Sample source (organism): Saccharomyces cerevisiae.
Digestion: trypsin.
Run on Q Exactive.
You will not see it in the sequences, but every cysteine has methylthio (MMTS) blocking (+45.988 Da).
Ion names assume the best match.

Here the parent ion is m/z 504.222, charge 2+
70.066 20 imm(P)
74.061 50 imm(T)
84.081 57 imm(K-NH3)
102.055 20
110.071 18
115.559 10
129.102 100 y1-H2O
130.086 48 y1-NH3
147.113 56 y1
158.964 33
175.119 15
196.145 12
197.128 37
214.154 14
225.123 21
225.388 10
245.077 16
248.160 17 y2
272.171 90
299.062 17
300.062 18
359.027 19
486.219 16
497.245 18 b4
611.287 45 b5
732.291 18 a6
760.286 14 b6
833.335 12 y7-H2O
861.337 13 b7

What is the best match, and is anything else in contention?
1. RPQDNCTK [0.99]